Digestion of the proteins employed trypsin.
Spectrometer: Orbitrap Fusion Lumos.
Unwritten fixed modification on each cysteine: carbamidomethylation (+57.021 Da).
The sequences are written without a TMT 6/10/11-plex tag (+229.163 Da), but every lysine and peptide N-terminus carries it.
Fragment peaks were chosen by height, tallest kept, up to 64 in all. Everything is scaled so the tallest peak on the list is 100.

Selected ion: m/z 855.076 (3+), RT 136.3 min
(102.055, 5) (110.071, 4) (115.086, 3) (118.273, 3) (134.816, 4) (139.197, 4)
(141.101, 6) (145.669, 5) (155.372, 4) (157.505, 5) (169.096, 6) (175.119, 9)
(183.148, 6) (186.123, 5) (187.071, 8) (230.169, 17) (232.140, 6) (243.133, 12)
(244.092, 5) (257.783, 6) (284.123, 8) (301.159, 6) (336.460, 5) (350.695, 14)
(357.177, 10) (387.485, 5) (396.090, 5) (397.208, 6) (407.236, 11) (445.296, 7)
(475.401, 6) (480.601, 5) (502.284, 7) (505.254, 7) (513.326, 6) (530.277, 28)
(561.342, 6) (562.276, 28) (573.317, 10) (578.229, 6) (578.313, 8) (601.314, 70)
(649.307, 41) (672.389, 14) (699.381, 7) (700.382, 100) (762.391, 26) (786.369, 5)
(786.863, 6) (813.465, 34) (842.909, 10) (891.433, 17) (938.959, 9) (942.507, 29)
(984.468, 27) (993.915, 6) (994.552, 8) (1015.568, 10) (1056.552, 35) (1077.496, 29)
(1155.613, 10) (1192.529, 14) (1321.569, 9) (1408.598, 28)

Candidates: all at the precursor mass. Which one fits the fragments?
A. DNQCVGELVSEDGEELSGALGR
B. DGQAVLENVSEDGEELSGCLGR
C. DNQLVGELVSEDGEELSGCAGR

Answer: B

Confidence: very high, 99%
Peaks accounted for: 175.119 -> y1; 232.140 -> y2; 505.254 -> y4; 562.276 -> y5; 649.307 -> y6; 762.391 -> y7; 891.433 -> y8; 1077.496 -> y10; 1192.529 -> y11; 1321.569 -> y12; 1408.598 -> y13; 530.277 -> b3; 601.314 -> b4; 700.382 -> b5; 813.465 -> b6; 942.507 -> b7; 1056.552 -> b8; 1155.613 -> b9; 502.284 -> a3; 573.317 -> a4; 672.389 -> a5; 187.071 -> GE internal; 243.133 -> LE internal; 244.092 -> EN internal; 357.177 -> LEN internal; 102.055 -> immonium E; 230.169 -> whole tag